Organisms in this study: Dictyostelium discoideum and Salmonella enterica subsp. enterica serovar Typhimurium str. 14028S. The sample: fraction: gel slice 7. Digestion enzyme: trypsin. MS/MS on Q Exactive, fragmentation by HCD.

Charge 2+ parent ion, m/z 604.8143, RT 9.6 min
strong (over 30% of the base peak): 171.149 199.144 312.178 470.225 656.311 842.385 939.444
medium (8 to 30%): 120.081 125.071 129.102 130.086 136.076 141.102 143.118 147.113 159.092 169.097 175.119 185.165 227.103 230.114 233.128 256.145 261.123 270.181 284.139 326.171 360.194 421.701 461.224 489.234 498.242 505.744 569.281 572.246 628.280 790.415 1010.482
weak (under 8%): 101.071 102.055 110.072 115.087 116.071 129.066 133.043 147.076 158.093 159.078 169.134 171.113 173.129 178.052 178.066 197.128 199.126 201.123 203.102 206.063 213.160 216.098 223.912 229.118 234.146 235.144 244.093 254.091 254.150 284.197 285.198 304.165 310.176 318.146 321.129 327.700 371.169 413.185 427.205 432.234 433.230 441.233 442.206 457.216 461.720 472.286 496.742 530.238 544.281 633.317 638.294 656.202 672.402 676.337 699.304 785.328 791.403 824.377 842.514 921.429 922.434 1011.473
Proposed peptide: VVAPWSAADHR (confidence 99%)
PTMs: none
Formula: C54H81N17O15
Monoisotopic mass: 1207.6098 Da
Mass error: +3.5 ppm
Matched intensity: 64%
Cleavages seen: 9 of 10
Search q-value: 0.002
From protein: Pyruvate dehydrogenase E1 component subunit beta, mitochondrial (pdhB, Q86HX0)
Residues: 170-180
Taxon: Dictyostelium discoideum
Order not shown by the fragments: none
Annotation:
* 110.07 = H immonium
* 141.10 = AP-CO internal
* 143.12 = VA-CO internal
* 158.09 = y1-NH3
* 159.08 = SA internal
* 159.09 = W immonium
* 169.10 = AP internal
* 171.11 = VA internal
* 171.15 = a2
* 175.12 = y1
* 199.14 = b2
* 230.11 = SAA internal
* 256.15 = PW-CO internal
* 270.18 = b3
* 284.14 = PW internal
* 312.18 = y2
* 371.17 = PWS internal
* 413.19 = y7-NH3(2+)
* 421.70 = y7(2+)
* 427.21 = y3
* 442.21 = APWS internal
* 461.22 = y8-H2O(2+)
* 470.23 = y8(2+)
* 496.74 = y9-H2O(2+)
* 498.24 = y4
* 505.74 = y9(2+)
* 569.28 = y5
* 656.31 = y6
* 824.38 = y7-H2O
* 842.39 = y7
* 921.43 = y8-H2O
* 939.44 = y8
* 1010.48 = y9